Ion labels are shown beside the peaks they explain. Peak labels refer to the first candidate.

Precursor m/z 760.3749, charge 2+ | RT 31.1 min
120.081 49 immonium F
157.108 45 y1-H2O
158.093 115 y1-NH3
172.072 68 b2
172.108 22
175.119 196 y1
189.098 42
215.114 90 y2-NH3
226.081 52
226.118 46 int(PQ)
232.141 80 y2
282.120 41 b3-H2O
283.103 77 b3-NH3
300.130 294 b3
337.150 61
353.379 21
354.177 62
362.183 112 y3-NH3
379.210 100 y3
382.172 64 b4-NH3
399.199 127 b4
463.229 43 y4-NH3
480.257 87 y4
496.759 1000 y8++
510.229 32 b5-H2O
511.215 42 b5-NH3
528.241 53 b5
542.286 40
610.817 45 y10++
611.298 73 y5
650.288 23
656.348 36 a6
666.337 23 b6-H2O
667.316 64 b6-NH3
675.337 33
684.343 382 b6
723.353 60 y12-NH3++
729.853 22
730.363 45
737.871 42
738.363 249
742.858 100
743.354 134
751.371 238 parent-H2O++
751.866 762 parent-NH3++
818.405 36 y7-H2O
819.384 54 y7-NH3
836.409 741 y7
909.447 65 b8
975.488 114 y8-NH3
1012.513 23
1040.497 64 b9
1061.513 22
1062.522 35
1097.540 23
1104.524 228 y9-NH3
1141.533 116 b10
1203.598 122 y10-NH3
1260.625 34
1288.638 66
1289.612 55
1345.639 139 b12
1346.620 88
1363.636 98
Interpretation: GNQVERPQMTFGR (0.70) or GNQVQ[+0.9840]RPQMTFGR (0.20)
More than one sequence is compatible with the scan.
Neutral mass: 1518.735 Da

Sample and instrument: The sample material stems from Homo sapiens. enzyme=trypsin. Dissociation method: HCD.